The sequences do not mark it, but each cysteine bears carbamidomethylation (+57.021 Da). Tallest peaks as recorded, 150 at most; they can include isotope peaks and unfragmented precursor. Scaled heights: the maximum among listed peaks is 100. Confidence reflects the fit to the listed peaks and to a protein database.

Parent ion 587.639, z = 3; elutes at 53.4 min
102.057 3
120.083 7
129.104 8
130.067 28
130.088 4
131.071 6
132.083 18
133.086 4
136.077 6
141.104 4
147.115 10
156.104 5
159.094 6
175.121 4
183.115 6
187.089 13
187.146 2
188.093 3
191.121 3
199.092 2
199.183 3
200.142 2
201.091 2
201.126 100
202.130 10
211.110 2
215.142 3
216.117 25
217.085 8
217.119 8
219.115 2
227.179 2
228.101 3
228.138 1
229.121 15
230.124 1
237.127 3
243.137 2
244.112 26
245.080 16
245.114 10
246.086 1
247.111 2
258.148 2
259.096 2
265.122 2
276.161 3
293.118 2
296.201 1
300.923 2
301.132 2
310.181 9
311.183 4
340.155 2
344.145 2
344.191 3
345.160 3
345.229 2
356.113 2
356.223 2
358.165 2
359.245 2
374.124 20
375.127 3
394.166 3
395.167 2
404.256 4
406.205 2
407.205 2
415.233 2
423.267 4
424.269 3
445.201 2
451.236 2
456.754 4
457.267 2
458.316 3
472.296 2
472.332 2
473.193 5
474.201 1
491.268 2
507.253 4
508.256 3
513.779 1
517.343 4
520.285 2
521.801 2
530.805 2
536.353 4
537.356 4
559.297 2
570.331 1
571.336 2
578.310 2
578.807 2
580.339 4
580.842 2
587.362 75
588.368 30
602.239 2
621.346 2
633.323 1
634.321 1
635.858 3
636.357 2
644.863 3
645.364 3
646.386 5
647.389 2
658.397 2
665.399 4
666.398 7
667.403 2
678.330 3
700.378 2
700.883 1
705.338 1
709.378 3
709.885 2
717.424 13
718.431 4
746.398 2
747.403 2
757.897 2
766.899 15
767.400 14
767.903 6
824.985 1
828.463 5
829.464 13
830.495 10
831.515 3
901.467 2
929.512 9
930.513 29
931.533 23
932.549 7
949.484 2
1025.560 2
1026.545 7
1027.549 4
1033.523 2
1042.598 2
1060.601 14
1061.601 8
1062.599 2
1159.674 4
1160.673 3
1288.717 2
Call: DIDEEVETLAELKEK (99%)
Modifications: none
Monoisotopic mass: 1759.8727 Da
Intensity explained: 40%
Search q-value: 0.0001
Source protein: Trigger factor (tig, A0A4R9CHU2)
Precursor neutral mass: 1759.895 Da
Order not shown by the fragments: D1-I2, E7-L9
Annotation: y1+ 147.115 | y2+ 276.161 | y3+ 404.256 | y4+ 517.343 | y5+ 646.386 | y6+ 717.424 | y9+ 1060.601 | y9++ 530.805 | y10+ 1159.674 | y10++ 580.339 | y11+ 1288.717 | y11++ 644.863 | y12++ 709.378 | y13++ 766.899 | b2+ 229.121 | b4+ 473.193 | b5+ 602.239 | y1-H2O+ 129.104 | y1-NH3+ 130.088 | y2-H2O+ 258.148 | y9-H2O+ 1042.598 | y9-H2O++ 521.801 | y10-H2O++ 571.336 | y11-H2O++ 635.858 | y12-H2O++ 700.378 | y13-H2O++ 757.897 | b2-H2O+ 211.110 | a2+ 201.126 | a4+ 445.201 | internal TL-CO 187.146 | internal AE 201.091 | internal TL 215.142 | internal DE-CO 217.085 | internal EL 243.137 | internal DE 245.080 | internal EE 259.096 | internal IDE-H2O 340.155 | internal DEE-H2O 356.113 | internal IDE 358.165 | internal DEE 374.124 | Imm-E 102.057 | a2+ M+1 202.130 | b2+ M+1 230.124 | internal DE M+1 246.086 | internal DEE M+1 375.127 | b4+ M+1 474.201 | y10++ M+1 580.842 | y11-H2O++ M+1 636.357 | y11++ M+1 645.364 | y5+ M+1 647.389 | y12-H2O++ M+1 700.883 | y12++ M+1 709.885 | y6+ M+1 718.431 | y13++ M+1 767.400 | y13++ M+2 767.903 | y9+ M+1 1061.601 | y9+ M+2 1062.599 | y10+ M+1 1160.673
Further peaks fit a co-eluting peptide: GWTYELLYK, 2+, precursor 586.81. Ions: b2+ 244.112 | y2+ 310.181 | b3+ 345.160 | y3+ 423.267 | y4+ 536.353 | y5+ 665.399 | y6+ 828.463 | y7+ 929.512

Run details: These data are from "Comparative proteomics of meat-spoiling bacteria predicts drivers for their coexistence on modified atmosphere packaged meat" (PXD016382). Sample details: material: bacterial cells; medium: meat simulation medium; time: exponential growth phase. Peptides were produced with trypsin as the protease. Precursors were fragmented using HCD; instrument: Q Exactive HF-X.